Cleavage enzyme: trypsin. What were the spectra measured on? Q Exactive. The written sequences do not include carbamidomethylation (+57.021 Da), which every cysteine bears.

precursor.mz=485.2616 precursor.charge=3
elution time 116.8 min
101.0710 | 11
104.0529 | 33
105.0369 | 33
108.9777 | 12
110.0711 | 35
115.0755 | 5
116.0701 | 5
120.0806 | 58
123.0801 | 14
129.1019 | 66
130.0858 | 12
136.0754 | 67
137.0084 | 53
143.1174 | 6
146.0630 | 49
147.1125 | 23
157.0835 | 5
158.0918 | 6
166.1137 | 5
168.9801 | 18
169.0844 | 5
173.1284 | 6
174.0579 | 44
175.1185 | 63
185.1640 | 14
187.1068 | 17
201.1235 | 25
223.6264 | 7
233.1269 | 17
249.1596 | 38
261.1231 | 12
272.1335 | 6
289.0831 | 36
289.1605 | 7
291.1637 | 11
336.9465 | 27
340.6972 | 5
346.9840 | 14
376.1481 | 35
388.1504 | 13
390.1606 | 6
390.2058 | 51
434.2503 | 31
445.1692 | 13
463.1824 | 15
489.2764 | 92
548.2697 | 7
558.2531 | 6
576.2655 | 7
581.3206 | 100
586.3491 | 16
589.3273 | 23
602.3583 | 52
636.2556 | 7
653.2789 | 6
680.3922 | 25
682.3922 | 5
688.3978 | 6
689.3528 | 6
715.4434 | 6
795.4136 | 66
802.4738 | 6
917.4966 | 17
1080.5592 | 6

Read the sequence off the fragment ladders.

The precursor appears at m/z 485.2616 with charge 3+; its neutral mass is 1452.763 Da.

y series (read from the C-terminus; start 19.018, water plus a proton):
y1 175.1185: +156.1007 = R
y2 289.1605: +114.0420 = N
y3 390.2058: +101.0453 = T
y4 489.2764: +99.0706 = V
y5 602.3583: +113.0819 = L/I
y6 715.4434: +113.0851 = L/I
y7 802.4738: +87.0304 = S
y8 917.4966: +115.0228 = D
y9 1080.5592: +163.0626 = Y
Difference between MH+ and the last y ion: 373.21 = a gap that this step does not resolve

Partial sequence: <gap 373.21>YDSLLVTNR. L is written for L/I.

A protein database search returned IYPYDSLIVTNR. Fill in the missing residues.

The gap of 373.21 is IYP, calculated 373.200.
Calculated mass 1452.761 Da; observed 1452.763 Da.

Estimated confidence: very strong
Peak labels:
- 136.0754: Imm-Y
- 158.0918: y(1)-NH3
- 175.1185: y(1)
- 249.1596: a(2)
- 272.1335: y(2)-NH3
- 289.1605: y(2)
- 376.1481: internal PYD
- 390.2058: y(3)
- 463.1824: internal PYDS
- 489.2764: y(4)
- 576.2655: internal PYDSL
- 602.3583: y(5)
- 715.4434: y(6)
- 802.4738: y(7)
- 917.4966: y(8)
- 1080.5592: y(9)